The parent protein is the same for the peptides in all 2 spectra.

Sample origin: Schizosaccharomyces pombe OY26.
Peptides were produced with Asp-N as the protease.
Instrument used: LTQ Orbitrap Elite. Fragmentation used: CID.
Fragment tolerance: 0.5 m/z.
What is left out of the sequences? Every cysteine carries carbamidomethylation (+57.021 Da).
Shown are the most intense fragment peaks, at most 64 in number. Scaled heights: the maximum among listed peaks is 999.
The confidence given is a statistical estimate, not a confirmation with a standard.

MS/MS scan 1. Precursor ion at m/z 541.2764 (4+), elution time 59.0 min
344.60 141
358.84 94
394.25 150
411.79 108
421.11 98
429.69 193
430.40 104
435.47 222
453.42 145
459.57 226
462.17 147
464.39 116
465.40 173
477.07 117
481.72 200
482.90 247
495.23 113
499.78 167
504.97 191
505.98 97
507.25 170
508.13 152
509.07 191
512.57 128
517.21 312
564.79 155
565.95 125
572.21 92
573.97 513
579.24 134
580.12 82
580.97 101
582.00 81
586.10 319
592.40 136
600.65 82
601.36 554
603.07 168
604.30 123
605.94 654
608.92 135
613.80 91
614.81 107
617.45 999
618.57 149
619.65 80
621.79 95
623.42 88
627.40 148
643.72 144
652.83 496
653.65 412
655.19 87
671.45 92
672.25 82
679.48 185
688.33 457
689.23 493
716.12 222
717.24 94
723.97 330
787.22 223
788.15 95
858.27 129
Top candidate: DSREDLAAASLAYKVHNKSS
Chance of being right: 99%
Other contenders: none found
Fragment assignments:
394.25 → b7²⁺
517.21 → y9²⁺
572.21 → y5
573.97 → y10²⁺
586.10 → b5-NH3
600.65 → b12²⁺
603.07 → b5
617.45 → y11²⁺
652.83 → y12²⁺
688.33 → y13²⁺
716.12 → b6
717.24 → b6 isotope
723.97 → y14²⁺
787.22 → b7
788.15 → b7 isotope
858.27 → b8

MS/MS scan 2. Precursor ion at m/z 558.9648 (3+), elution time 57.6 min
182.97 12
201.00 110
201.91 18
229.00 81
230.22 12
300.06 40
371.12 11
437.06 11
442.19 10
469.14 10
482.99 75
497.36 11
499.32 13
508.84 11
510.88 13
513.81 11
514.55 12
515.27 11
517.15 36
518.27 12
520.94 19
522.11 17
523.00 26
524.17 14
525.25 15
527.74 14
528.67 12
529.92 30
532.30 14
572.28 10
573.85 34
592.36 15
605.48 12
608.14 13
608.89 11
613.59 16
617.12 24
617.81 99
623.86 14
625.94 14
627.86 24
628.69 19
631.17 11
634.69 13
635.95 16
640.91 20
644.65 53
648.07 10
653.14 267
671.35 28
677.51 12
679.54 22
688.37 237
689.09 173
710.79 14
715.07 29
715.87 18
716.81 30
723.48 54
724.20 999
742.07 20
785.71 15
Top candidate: DLAAASLAYKVHNKSS
Chance of being right: 99%
Other contenders: none found
Fragment assignments:
201.00 → a2
229.00 → b2
300.06 → b3
482.99 → y14³⁺
517.15 → y9²⁺
573.85 → y10²⁺
617.81 → y11²⁺
653.14 → y12²⁺ or y6-H2O
671.35 → y6
688.37 → y13²⁺
724.20 → y14²⁺

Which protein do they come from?
Uncharacterized protein P11E10.01 (SPAP11E10.01, Q9HDZ0).

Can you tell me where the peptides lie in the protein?
DSREDLAAASLAYKVHNKSS (311-330), DLAAASLAYKVHNKSS (315-330).

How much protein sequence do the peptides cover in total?
Coverage 6% (20/330 residues).